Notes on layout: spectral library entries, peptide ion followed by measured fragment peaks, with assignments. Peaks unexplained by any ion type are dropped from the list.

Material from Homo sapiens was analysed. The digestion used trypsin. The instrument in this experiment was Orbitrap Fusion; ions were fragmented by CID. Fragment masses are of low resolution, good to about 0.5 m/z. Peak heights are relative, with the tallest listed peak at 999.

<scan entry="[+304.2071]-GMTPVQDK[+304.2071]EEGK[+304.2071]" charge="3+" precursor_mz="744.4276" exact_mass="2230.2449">
<moz>362.3 451.3 481.5 594.4 595.4 600.0 637.5 657.7 721.6 733.0 738.6 766.4 790.4 798.1 819.4 862.6 1033.6 1034.6 1198.7</moz>
<h>60 56 100 275 38 999 145 92 136 355 65 75 60 327 243 468 443 135 65</h>
<annotation>"b1" "y1" "y7+++" "b3" "b3 isotope" "y5++" "y3" "y6++" "y7++" "b8++" "p-H2O+++" "y4" "b5" "b9++" "y9++" "b10++" "b7" "b7 isotope" "y5"</annotation>
</scan>
Reliability: near certain, 99%

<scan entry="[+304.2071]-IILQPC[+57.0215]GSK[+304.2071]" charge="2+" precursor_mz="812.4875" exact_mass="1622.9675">
<moz>390.3 418.3 419.3 451.3 503.5 531.4 532.4 538.4 595.4 644.5 645.5 744.6 772.6 773.6 803.8 851.5 852.5 853.5 962.5 963.5 964.5 980.6 981.4 1029.6 1030.6 1093.7 1094.6 1173.7 1174.6 1206.7 1207.7</moz>
<h>92 302 33 57 21 232 42 31 69 285 56 59 789 168 125 54 999 255 52 131 62 115 35 37 13 217 100 28 23 281 101</h>
<annotation>"a1" "b1" "b1 isotope" "y1" "a2" "b2" "b2 isotope" "y2" "y3" "b3" "b3 isotope" "a4" "b4" "b4 isotope" "p-H2O++" "b5-H2O" "y5" "y5 isotope" "y6-H2O" "y6-NH3" "y6-NH3 isotope" "y6" "y6 isotope" "b6" "b6 isotope" "y7" "y7 isotope" "b8" "b8 isotope" "y8" "y8 isotope"</annotation>
</scan>
Reliability: near certain, 99%

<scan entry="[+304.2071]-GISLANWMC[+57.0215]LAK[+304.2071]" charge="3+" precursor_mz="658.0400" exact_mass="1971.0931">
<moz>398.4 451.4 452.4 463.9 475.4 476.4 504.4 522.4 523.7 589.4 635.5 636.5 669.6 725.9 746.5 747.7 761.7 795.5 796.5 860.6 861.6 926.6 1046.7 1047.7 1177.7 1178.7</moz>
<h>67 595 76 34 77 17 25 457 306 178 110 26 208 218 32 14 999 125 38 70 18 35 49 38 60 29</h>
<annotation>"y4++" "y1" "y1 isotope" "y5++" "b2" "b2 isotope" "y2-H2O" "y2" "b7++" "b8++" "y3" "y3 isotope" "b9++" "b10++" "b5" "b5 isotope" "b11++" "y4" "y4 isotope" "b6" "b6 isotope" "y5" "b7" "b7 isotope" "b8" "b8 isotope"</annotation>
</scan>
Reliability: near certain, 99%